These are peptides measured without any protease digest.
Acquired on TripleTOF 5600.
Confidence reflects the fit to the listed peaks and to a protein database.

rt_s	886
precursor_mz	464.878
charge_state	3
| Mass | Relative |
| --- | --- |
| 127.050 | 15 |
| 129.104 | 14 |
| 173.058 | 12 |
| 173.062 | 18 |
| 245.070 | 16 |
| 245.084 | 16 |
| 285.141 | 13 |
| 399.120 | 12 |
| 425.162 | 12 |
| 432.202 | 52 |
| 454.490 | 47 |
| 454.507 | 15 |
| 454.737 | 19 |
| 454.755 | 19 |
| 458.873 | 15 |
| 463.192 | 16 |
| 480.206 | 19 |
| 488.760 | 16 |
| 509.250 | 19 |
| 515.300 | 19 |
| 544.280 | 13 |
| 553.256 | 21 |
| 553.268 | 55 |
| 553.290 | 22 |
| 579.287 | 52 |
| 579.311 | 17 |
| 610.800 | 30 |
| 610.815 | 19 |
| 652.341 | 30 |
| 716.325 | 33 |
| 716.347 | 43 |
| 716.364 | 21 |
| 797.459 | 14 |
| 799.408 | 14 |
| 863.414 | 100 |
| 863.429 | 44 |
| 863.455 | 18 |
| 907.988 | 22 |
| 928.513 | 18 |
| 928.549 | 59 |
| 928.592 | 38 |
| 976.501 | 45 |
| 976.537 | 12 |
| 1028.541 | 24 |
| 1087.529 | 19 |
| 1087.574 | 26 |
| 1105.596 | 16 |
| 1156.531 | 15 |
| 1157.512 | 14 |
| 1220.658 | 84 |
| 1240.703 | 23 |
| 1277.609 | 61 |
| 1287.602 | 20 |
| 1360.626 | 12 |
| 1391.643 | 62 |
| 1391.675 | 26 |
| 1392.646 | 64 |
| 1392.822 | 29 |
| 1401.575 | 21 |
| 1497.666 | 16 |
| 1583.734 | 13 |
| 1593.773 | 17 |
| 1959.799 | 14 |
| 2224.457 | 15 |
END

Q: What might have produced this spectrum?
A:
1. DGDEIFHVDM[Oxidation]AK	almost certain, 99%

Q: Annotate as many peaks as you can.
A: {"y1-H2O": 129.104, "b2": 173.058, "b4-H2O": 399.120, "y7²⁺": 432.202, "prec-H2O³⁺": 458.873, "y4-NH3": 463.192, "y4": 480.206, "y8²⁺": 488.760, "y9-H2O²⁺": 544.280, "y9²⁺": 553.268, "y5": 579.287, "y10²⁺": 610.800, "y6-CH4SO": 652.341, "y6": 716.347, "y7-CH4SO": 799.408, "y7": 863.414, "y8": 976.501, "y9-H2O": 1087.529, "b10-H2O": 1157.512, "y11": 1277.609}

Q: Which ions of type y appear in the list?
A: y4, y5, y6, y7, y8, y9, y10 and y11.

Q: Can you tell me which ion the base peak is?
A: The ion observed at m/z 863.414 is y7. It represents the last 7 residues (FHVDMAK), charge 1+.

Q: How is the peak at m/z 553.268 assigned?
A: For m/z 553.268, the assignment is y9²⁺: the last 9 residues (EIFHVDMAK), charge 2+.